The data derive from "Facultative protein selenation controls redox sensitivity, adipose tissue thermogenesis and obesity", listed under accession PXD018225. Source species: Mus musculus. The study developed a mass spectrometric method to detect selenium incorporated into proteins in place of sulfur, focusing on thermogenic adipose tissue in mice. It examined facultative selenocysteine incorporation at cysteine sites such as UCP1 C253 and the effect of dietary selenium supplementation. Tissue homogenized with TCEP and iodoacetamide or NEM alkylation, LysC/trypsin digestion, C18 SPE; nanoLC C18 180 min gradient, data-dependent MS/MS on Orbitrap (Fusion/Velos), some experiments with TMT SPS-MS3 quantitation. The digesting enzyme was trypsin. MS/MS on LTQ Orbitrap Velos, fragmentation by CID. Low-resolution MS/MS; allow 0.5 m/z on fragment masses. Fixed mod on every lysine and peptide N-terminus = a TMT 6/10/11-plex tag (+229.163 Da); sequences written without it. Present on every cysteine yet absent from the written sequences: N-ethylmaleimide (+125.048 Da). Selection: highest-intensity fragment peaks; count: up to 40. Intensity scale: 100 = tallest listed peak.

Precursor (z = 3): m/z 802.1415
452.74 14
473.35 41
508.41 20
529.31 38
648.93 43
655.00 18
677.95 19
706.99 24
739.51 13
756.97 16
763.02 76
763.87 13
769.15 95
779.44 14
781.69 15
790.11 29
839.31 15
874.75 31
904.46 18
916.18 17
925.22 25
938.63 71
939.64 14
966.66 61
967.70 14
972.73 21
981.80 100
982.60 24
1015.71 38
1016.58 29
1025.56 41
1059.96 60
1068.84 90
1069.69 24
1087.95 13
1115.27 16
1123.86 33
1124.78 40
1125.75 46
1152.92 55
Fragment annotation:
| m/z | ion |
|---|---|
| 473.35 | y2+ |
| 508.41 | y5++ |
| 529.31 | b3+ |
| 904.46 | b7+ |
| 938.63 | y13++ |
| 966.66 | b14++ |
| 1015.71 | y5+ |
| 1016.58 | y5+ M+1 |
Best hit: ALDFGNGLQMLGQKPK
ID confidence: 0.90
Formula: C100[13C]12H185N24[15N]3O28S; Share of listed intensity explained: 23%; Bonds covered: 4 of 15; Source protein: Fatty acid CoA ligase Acsl3 (Acsl3, Q9CZW4); Neutral mass: 2403.403 Da; Order not fixed by the main ion series: A1-D3, F4-G7, L8-L11, G12-K14, P15-K16